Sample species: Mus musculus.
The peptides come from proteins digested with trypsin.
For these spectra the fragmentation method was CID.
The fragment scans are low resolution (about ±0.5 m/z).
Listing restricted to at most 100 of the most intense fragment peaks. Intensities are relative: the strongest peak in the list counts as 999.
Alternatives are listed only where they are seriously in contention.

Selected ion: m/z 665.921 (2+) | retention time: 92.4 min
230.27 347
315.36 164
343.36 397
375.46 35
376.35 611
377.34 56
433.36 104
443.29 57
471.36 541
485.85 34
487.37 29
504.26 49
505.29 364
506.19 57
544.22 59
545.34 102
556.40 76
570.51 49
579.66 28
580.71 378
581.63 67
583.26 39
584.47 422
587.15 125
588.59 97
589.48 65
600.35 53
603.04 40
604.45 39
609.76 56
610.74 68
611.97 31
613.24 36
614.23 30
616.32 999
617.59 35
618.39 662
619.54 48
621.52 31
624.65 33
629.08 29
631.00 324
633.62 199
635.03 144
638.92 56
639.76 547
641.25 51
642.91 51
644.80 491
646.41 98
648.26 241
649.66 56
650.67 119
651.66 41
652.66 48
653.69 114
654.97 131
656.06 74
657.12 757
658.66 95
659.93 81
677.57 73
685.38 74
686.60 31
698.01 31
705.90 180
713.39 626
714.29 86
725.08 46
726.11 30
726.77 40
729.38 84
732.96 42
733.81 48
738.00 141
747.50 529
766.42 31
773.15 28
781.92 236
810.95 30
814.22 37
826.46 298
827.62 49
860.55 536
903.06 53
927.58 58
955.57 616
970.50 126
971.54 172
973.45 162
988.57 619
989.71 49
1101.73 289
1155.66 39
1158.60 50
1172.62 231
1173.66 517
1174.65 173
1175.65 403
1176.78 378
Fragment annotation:
- 315.36: a(1)
- 343.36: b(1)
- 376.35: y(1)
- 377.34: y(1) isotope
- 443.29: a(2)
- 471.36: b(2)
- 487.37: y(2)-H2O
- 505.29: y(2)
- 506.19: y(2) isotope
- 556.40: a(3)
- 584.47: b(3)
- 600.35: y(3)-H2O
- 618.39: y(3)
- 619.54: y(3) isotope
- 657.12: p-H2O^2
- 713.39: b(4)
- 714.29: b(4) isotope
- 729.38: y(4)-H2O
- 747.50: y(4)
- 826.46: b(5)
- 827.62: b(5) isotope
- 860.55: y(5)
- 927.58: a(6)
- 955.57: b(6)
- 970.50: y(6)-H2O
- 971.54: y(6)-NH3
- 988.57: y(6)
- 989.71: y(6) isotope
Best hit: (+229.16)-LQLELEK(+229.16) 0.99
Mods: a TMT 6/10/11-plex tag on the N-terminus and a TMT 6/10/11-plex tag on K7
Molecular formula: C55[13C]8H109N11[15N]2O17
Bonds covered: 6 of 6
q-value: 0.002
Observed mass: 1329.827 Da